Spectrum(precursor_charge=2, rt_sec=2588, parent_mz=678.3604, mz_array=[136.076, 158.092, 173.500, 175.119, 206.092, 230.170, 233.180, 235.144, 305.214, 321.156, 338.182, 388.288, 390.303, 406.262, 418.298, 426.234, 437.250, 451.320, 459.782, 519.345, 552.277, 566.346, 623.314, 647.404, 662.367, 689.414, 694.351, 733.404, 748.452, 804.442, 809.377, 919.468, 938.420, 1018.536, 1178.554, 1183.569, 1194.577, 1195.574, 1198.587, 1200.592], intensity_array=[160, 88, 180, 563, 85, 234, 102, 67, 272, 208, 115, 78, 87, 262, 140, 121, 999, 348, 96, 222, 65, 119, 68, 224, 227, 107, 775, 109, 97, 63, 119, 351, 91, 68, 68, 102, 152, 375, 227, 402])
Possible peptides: {"[TMTpro]-LEDAADVYR": 0.99}
PTMs: a TMTpro tag on the N-terminus
Molecular formula: C53[13C]7H95N13[15N]2O20
Calculated mass: 1354.7053 Da
Error: +0.7 ppm
Explained intensity: 58%
Cleavages seen: 8 of 8
Order not shown by the fragments: none
Fragment annotation:
ion	m/z
y3	437.25
y6	694.35
y1	175.12
b6	919.47
cleaved tag	305.21
b3	662.37
a2	519.35
y2-NH3	321.16
imm. Y	136.08
b1	418.30
y7	809.38
y2	338.18
b4	733.40
y8	938.42
y1-NH3	158.09
a1	390.30
b7	1018.54
y5	623.31
y4	552.28
b5	804.44

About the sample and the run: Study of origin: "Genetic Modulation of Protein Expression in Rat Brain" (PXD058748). Species of origin: Rattus norvegicus. Conditions of this sample: material: whole brain. Protease: trypsin. Acquired on Orbitrap Fusion with HCD.